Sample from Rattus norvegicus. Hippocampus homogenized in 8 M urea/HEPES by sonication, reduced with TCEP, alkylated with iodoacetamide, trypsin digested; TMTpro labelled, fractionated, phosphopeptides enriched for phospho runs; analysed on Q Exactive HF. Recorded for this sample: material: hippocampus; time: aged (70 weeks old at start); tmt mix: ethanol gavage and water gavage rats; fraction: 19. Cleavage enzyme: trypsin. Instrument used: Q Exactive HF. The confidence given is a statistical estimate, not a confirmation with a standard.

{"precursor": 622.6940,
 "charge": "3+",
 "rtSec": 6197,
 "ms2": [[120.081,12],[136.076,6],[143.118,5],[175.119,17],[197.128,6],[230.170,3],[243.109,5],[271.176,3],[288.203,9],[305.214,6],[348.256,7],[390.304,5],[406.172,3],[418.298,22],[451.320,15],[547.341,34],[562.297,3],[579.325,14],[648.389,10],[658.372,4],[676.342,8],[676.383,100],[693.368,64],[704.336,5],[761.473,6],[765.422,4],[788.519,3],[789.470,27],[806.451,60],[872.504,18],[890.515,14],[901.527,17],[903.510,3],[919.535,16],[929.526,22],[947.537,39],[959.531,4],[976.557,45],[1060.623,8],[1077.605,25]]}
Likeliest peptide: [+304.2071]-IEELTGLLNQYLR
Conf.: 0.99
Runners-up: none
Chemical formula: C78[13C]7H141N19[15N]2O25
Precursor mass error: +1.0 ppm
Matched intensity: 88%
Precursor neutral mass: 1865.060 Da
Fragment ions:
175.119  y1
288.203  y2
579.325  y4
693.368  y5
806.451  y6
919.535  y7
976.557  y8
1077.605  y9
418.298  b1
547.341  b2
676.383  b3
789.470  b4
890.515  b5
947.537  b6
1060.623  b7
271.176  y2-NH3
562.297  y4-NH3
676.342  y5-NH3
959.531  y8-NH3
658.372  b3-H2O
872.504  b5-H2O
929.526  b6-H2O
390.304  a1
648.389  a3
761.473  a4
243.109  int. NQ
406.172  int. NQY
136.076  imm(Y)
305.214  intact tag